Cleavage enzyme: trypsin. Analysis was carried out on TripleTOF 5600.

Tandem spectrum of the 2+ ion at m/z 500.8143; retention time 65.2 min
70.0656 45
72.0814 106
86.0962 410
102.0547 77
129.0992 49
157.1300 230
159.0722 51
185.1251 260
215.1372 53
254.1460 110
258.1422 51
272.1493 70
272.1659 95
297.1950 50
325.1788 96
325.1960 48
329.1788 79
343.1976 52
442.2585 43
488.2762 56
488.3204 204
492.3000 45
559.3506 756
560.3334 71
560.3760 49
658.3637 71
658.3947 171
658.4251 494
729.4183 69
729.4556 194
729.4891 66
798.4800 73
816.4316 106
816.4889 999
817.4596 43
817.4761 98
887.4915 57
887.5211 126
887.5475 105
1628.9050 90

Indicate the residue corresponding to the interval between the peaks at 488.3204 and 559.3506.
They sit 71.0302 apart, and that matches alanine (A) (residue mass 71.0371).

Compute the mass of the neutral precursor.
999.614 Da; that is (m/z − 1.00728) times 2.

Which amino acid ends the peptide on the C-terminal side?
Arginine, symbol R.

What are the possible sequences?
LASAVASILR
Est. probability: 99%
Next best: none

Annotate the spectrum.
488.3204: y4
559.3506: y5
658.4251: y6
729.4556: y7
816.4889: y8
887.5211: y9
185.1251: b2
272.1659: b3
343.1976: b4
442.2585: b5
798.4800: y8-H2O
254.1460: b3-H2O
325.1788: b4-H2O
157.1300: a2
492.3000: parent-NH3^2+
159.0722: int AS
258.1422: int SAV
329.1788: int ASAV
72.0814: imm V
86.0962: imm L/I

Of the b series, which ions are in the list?
b2, b3, b4 and b5.

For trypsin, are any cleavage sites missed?
Missed cleavages: none.

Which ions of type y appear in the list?
y4, y5, y6, y7, y8 and y9.